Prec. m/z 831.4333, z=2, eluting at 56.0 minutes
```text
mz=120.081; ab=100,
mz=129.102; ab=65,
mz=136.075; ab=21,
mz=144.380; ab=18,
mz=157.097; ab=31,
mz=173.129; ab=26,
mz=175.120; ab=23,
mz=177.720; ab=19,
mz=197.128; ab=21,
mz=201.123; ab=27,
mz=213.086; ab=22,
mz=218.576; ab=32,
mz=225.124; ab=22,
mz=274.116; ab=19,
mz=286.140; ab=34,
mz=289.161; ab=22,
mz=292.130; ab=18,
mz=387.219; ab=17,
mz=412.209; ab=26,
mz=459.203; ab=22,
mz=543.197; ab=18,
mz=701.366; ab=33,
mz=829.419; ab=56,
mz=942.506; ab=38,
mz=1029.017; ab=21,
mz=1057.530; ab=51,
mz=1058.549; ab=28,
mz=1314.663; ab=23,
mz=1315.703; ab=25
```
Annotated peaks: 175.120 -> y1+; 289.161 -> y2+; 701.366 -> y6+; 829.419 -> y7+; 942.506 -> y8+; 1057.530 -> y9+; 1314.663 -> y12+; 201.123 -> b2+; 173.129 -> a2+; 274.116 -> SFG-H2O internal; 292.130 -> SFG internal; 120.081 -> immonium F
Rank 1: LSFGSIDIQNANINR - 0.99
Theoretical neutral mass: 1660.8533 Da | Explained intensity: 50% | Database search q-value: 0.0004 | Observed mass: 1660.852 Da

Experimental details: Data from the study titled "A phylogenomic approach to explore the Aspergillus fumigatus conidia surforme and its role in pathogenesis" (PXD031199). The sample: material: conidial surface peptides (trypsin shaving); medium: potato dextrose agar. Proteins were subjected to digestion with trypsin. Mass spectrometer used: Q Exactive HF.